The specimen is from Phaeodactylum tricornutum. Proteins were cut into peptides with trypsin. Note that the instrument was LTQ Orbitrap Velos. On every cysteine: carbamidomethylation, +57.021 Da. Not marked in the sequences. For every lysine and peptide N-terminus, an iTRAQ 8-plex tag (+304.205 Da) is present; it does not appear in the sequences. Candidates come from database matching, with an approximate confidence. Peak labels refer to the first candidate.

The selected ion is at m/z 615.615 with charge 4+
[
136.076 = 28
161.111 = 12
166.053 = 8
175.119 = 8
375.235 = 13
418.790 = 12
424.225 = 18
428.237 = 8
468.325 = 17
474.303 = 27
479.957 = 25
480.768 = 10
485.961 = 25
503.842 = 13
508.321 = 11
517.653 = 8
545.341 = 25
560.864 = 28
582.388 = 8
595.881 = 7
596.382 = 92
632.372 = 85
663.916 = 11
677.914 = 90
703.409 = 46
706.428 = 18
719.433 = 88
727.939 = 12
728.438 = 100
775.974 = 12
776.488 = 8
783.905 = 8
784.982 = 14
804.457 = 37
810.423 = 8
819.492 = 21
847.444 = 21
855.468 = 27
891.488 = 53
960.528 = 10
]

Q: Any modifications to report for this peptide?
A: Nope.

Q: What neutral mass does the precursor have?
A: Using (m/z − 1.00728) × 4, the mass is 2458.431 Da.

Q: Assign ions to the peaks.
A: 136.076: imm. Y, 175.119: y1, 375.235: y3, 418.790: b2^2+, 468.325: b3^2+, 474.303: y4, 503.842: b4^2+, 545.341: y5, 560.864: b6^2+, 596.382: b7^2+, 632.372: y6, 677.914: b8^2+, 703.409: y7, 719.433: b9-H2O^2+, 728.438: b9^2+, 775.974: b10-H2O^2+, 784.982: b10^2+, 804.457: y8, 819.492: b11-H2O^2+, 891.488: y9

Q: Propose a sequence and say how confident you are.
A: KVVAGGAYTLSTASAVTVR
Assignment confidence: 99%

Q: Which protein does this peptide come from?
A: 60S ribosomal protein L37a (PTTT1_LOCUS16055, A0A8J9T0P3), residues 62 to 80.

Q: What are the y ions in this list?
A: y1, y3, y4, y5, y6, y7, y8 and y9.

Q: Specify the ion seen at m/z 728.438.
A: m/z 728.438 is b9^2+: the first 9 residues (KVVAGGAYT), charge 2+.